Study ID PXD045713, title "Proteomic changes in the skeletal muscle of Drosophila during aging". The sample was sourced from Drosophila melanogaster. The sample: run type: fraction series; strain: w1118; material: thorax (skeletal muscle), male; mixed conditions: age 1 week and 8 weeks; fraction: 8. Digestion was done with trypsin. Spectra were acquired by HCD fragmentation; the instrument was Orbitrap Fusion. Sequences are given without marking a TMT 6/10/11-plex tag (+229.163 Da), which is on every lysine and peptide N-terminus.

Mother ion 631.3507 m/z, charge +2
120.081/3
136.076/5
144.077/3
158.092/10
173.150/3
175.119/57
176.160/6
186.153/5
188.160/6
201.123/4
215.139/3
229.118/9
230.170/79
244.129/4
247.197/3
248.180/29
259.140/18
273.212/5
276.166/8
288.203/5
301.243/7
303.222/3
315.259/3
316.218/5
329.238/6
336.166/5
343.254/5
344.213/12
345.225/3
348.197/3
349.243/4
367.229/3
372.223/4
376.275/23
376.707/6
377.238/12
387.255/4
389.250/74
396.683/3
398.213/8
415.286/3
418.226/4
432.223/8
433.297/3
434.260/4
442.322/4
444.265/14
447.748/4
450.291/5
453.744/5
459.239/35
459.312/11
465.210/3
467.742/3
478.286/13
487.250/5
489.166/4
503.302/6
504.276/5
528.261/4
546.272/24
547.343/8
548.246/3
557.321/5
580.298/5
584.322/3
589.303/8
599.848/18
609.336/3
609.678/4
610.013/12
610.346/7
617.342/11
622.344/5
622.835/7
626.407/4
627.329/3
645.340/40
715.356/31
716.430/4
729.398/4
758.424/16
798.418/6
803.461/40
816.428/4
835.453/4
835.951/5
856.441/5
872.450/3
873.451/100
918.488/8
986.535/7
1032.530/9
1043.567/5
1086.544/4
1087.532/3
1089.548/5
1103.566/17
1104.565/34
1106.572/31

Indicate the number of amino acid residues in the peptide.
9 residues.

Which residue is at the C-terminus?
Arginine, symbol R.

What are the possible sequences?
1. NDSVLDITR (confidence 99%)

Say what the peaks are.
y_1-NH3 = 158.092; y_1 = 175.119; int. LD-CO = 201.123; int. IT = 215.139; int. LD = 229.118; intact tag = 230.170; y_4-NH3^2 = 244.129; y_2-NH3 = 259.140; y_2 = 276.166; a_1 = 316.218; b_1 = 344.213; y_3-NH3 = 372.223; y_3 = 389.250; b_2 = 459.239; y_4-NH3 = 487.250; y_4 = 504.276; b_3-H2O = 528.261; b_3 = 546.272; a_4 = 617.342; precursor-H2O^2 = 622.344; precursor-NH3^2 = 622.835; b_4-H2O = 627.329; b_4 = 645.340; y_6 = 716.430; b_5 = 758.424; y_7 = 803.461; b_6 = 873.451; y_8 = 918.488; b_7 = 986.535

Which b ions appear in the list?
b1, b2, b3, b4, b5, b6 and b7.

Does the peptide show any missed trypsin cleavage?
Zero missed sites.

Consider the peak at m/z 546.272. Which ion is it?
m/z 546.272 corresponds to b_3, i.e. the first 3 residues (NDS), charge 1+.